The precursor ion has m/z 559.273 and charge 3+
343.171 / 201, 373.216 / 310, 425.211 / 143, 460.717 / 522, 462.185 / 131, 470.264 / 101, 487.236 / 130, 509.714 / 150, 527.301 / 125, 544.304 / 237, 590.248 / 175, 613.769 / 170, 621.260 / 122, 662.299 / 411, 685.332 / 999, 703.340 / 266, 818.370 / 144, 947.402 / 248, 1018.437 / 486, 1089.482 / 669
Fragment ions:
mz,ion
590.248,y5
703.340,y6 +I
818.370,y7 +D
947.402,y8 +E
1018.437,y9 +A
1089.482,y10 +A
613.769,y11++ +H
662.299,y12++ +P
487.236,b10++
685.332,y6-H2O
343.171,y6-H2O++
621.260,int. PHAAED
Top hit: PAAIPHAAEDIQGDDR (confidence 99%)
PTMs: none; Share of listed intensity explained: 70%; Taxon: Homo sapiens; Measured neutral mass: 1674.797 Da; Residues whose order the peaks leave open: P1-I4, Q12-R16

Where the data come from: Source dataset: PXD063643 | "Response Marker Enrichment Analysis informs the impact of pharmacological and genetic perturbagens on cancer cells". Origin (species): Homo sapiens. Conditions of this sample: strain: P31/FUJ; material: acute myeloid leukaemia cell line cells; health: acute myeloid leukaemia; treatment: cytarabine; dose: 2 µM; time: 6 h; extract: phosphopeptide enrichment (TiO2). Protease for the digest: trypsin. Note that the instrument was Q Exactive.